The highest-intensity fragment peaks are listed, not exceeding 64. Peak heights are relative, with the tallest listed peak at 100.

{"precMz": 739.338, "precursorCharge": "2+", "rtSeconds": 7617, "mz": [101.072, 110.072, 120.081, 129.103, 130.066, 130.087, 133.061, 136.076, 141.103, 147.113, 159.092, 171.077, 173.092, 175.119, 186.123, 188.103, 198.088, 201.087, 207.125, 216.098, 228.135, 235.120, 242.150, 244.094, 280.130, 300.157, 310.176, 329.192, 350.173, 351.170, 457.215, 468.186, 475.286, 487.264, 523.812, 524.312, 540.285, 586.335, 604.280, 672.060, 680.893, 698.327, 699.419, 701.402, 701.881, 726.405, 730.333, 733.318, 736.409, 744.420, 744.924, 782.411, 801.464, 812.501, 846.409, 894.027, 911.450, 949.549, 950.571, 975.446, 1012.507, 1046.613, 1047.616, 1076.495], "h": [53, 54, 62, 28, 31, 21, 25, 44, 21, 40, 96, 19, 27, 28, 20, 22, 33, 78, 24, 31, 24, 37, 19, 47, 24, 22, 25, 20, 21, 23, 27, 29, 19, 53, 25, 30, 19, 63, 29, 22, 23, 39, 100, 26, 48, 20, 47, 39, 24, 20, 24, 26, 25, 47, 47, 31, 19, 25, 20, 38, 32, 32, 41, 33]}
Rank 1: QSWTEIEFM(+15.99)YK, probability 99%
Chemical formula: C68H96N14O21S; Taxon: Gallus gallus
Assignments: 159.092: imm(W), 120.081: imm(F), 101.072: a1, 846.409: y6, 730.333: prec-H2O^2+, 136.076: imm(Y), 147.113: y1, 733.318: y5, 975.446: y7, 198.088: b2-H2O, 1076.495: y8, 216.098: b2, 604.280: y4, 129.103: y1-H2O, 457.215: y3, 782.411: y6-CH4SO, 310.176: y2, 188.103: a2, 130.087: y1-NH3, 540.285: y4-CH4SO, 911.450: y7-CH4SO

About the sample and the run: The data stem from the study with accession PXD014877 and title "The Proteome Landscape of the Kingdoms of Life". The sample: organism: Gallus gallus; fraction: high-pH fraction 7. Digestion protease: trypsin. MS instrument: Q Exactive | fragmentation: HCD.